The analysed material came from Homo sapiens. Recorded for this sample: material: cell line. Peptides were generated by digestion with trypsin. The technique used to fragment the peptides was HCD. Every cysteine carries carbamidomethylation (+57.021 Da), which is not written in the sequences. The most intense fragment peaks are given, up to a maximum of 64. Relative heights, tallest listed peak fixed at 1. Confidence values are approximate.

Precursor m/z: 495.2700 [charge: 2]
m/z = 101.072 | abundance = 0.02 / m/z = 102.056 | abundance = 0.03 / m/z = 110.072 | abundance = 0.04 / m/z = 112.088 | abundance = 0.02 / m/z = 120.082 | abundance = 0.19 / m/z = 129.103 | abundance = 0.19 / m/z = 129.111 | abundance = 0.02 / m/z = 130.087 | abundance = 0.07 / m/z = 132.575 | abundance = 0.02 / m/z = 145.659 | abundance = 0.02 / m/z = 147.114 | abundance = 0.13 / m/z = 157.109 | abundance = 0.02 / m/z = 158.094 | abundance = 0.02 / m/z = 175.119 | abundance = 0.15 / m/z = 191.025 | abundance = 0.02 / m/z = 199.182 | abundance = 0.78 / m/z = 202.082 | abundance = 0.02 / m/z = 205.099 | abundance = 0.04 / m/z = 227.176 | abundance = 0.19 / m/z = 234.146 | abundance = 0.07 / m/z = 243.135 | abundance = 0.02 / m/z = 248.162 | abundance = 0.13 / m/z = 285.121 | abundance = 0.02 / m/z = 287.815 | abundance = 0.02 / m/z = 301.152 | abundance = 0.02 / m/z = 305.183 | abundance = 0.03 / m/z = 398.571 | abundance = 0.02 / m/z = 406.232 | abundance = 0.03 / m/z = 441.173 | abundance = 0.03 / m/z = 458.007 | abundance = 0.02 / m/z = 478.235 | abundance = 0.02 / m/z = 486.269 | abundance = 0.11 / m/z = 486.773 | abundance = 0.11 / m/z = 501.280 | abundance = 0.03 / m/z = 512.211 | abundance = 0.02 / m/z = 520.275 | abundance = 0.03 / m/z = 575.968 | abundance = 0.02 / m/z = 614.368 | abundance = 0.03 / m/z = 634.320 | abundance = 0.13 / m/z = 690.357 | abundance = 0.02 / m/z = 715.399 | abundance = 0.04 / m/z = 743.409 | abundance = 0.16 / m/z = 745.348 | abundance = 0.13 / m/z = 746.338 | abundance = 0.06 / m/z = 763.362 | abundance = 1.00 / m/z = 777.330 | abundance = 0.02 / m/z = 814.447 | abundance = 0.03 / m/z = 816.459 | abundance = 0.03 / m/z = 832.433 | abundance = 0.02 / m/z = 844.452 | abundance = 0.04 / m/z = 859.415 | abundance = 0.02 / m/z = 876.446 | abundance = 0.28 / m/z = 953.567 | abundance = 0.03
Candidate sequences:
* IIENNTASK (secure)
Modified residues: none; Calculated monoisotopic mass: 988.5189 Da; Bond coverage: 8 of 8; Protein: Probable ATP-dependent RNA helicase DDX60 (DDX60, Q8IY21); Residues: 944-952; Measured neutral mass: 988.525 Da; Residues the ladder does not order: none
Fragment assignments: 147.11: y1; 234.15: y2; 305.18: y3; 406.23: y4; 520.28: y5; 634.32: y6; 763.36: y7; 876.45: y8; 227.18: b2; 129.10: y1-H2O; 130.09: y1-NH3; 745.35: y7-H2O; 746.34: y7-NH3; 859.42: y8-NH3; 199.18: a2; 486.27: precursor-H2O^2; 243.14: int IE; 102.06: imm E; 486.77: precursor-H2O^2 13C